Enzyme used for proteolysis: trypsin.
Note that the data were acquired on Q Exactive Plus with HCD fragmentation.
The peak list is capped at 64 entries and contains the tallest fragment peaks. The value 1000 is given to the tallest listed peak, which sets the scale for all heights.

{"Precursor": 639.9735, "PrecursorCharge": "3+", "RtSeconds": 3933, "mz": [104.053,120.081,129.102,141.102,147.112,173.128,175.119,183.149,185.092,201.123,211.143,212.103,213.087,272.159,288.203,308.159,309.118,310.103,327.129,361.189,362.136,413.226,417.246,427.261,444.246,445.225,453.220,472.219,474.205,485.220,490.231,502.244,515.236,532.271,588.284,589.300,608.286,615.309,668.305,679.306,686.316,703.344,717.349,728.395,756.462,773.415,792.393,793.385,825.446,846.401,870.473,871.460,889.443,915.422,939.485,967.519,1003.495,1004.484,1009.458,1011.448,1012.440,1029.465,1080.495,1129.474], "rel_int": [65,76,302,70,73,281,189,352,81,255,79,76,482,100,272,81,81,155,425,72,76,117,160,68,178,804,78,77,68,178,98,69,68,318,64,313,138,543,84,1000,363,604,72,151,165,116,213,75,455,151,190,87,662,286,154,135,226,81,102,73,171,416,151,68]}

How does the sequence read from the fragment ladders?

Charge 3+ and m/z 639.9735 put the neutral mass of the precursor at 1916.899 Da.

Reading the y ions from the C-terminus, with water plus a proton (19.018) as the start:
y1 175.119: +156.101 = R
y2 288.203: +113.084 = L/I
y3 417.246: +129.043 = E
y4 532.271: +115.025 = D
y5 679.306: +147.035 = M(+15.99)
y6 792.393: +113.087 = L/I
y7 889.443: +97.050 = P
y8 1003.495: +114.052 = N
Spacing between the final y ion and MH+: 914.41 = a stretch of undetermined residues

For the b series, read from the N-terminus and start from a proton (1.007):
b 361.189: +360.182 = a stretch of undetermined residues
b 490.231: +129.042 = E
b 589.300: +99.069 = V
b 703.344: +114.044 = N
b 915.422: +212.078 = possibly D + P
b 1029.465: +114.043 = N

Together the steps give (360.182 Da)EVN(212.078 Da)NPLM(ox)DELR, with each open stretch written as its mass. Read L as L or I.

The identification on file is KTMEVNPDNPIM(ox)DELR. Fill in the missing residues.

Gap 360.182 -> KTM (360.183)
Gap 212.078 -> PD (212.080)
Peptide mass: 1916.897 Da (calculated).

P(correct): 0.99
Ions assigned:
104.053 → Imm-M
175.119 → y(1)
183.149 → int. PI-CO
185.092 → int. PD-CO
211.143 → int. PI
212.103 → int. NP
213.087 → int. PD
288.203 → y(2)
327.129 → int. NPD
361.189 → b(3)
362.136 → int. TME
413.226 → y(7)-CH4SO²⁺
417.246 → y(3)
445.225 → y(7)²⁺
472.219 → b(4)-H2O
490.231 → b(4)
502.244 → y(8)²⁺
515.236 → b(9)²⁺
532.271 → y(4)
589.300 → b(5)
608.286 → y(10)²⁺
615.309 → y(5)-CH4SO
679.306 → y(5)
686.316 → b(6)-NH3
703.344 → b(6)
728.395 → y(6)-CH4SO
792.393 → y(6)
825.446 → y(7)-CH4SO
889.443 → y(7)
915.422 → b(8)
939.485 → y(8)-CH4SO
1003.495 → y(8)
1011.448 → b(9)-H2O
1012.440 → b(9)-NH3
1029.465 → b(9)